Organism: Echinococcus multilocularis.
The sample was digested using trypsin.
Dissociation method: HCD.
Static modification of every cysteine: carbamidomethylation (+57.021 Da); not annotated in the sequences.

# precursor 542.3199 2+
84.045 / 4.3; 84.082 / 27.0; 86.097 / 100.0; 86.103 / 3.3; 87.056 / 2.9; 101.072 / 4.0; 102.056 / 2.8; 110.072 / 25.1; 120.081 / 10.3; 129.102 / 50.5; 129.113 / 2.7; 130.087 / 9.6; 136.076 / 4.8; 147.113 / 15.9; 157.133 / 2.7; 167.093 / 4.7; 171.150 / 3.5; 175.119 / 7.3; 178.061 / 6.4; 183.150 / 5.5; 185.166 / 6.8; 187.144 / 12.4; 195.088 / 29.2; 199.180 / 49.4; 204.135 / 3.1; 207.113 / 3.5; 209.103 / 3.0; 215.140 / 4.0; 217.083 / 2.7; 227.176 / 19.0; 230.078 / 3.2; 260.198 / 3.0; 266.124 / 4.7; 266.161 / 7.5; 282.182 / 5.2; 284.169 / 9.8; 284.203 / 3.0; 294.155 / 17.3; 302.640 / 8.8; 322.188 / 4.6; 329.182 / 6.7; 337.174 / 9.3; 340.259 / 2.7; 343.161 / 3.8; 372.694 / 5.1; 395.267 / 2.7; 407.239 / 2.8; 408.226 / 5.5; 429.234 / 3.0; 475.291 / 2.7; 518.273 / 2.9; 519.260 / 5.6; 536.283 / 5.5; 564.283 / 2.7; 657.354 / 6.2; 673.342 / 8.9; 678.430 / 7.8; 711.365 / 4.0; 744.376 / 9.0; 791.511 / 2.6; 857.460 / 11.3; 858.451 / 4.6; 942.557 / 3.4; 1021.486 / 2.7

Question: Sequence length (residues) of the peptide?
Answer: The peptide has 9 residues.

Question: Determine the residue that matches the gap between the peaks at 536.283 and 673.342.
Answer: A residue mass of 137.059, that of histidine (H), matches the observed gap of 137.059.

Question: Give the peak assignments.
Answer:
L/I immonium: 86.10
y1-H2O: 129.10
a2: 199.18
K-NH3 immonium: 84.08
H immonium: 110.07
b2: 227.18
y1: 147.11
y7: 857.46
F immonium: 120.08
y1-NH3: 130.09
y5++: 337.17
y6: 744.38
y5: 673.34
y4-NH3: 519.26
y4: 536.28
y3: 408.23
y6++: 372.69
HQ internal: 266.12
LAH internal: 322.19
Q-NH3 immonium: 84.05
Q immonium: 101.07
y7++: 429.23
AH internal: 209.10
y4-H2O: 518.27
N immonium: 87.06
b3: 340.26

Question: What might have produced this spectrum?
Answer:
1. LILAHQNFK - near certain, 99%
Another precursor seems to contribute: GHVLPALIHK (2+), giving b2 195.09, b3 294.16, b4 407.24, y6 678.43, y7 791.51